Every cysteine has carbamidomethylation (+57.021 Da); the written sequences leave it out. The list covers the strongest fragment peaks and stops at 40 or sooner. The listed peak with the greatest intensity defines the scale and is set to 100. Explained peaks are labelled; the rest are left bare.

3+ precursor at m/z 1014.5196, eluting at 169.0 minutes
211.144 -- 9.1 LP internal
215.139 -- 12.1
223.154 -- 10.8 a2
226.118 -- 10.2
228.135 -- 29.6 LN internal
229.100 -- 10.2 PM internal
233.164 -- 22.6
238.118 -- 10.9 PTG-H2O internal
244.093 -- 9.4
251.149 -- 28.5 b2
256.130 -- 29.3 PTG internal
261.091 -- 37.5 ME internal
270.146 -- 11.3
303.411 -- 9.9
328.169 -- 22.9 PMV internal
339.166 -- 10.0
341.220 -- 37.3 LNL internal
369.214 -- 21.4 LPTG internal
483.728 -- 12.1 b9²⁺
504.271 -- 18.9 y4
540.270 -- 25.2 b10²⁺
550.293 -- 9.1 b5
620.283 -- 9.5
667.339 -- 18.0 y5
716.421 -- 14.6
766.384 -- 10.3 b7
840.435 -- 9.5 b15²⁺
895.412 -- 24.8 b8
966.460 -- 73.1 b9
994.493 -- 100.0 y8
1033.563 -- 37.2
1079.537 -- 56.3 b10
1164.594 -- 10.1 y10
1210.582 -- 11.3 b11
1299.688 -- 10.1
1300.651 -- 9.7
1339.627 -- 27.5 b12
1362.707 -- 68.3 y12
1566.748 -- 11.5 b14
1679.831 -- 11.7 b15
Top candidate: HLEGLSEEAIMELNLPTGIPMVYELDK - 99%
PTMs: none; Theoretical neutral mass: 3040.5137 Da; Bonds covered: 14 of 26; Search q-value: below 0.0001; Protein's organism: Felis catus; Neutral mass: 3040.537 Da

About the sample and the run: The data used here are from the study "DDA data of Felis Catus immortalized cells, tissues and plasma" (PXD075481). Species: Felis catus. Recorded for this sample: material: brain tissue; health: healthy. The digestion used trypsin. Spectra were recorded on Q Exactive HF using HCD fragmentation.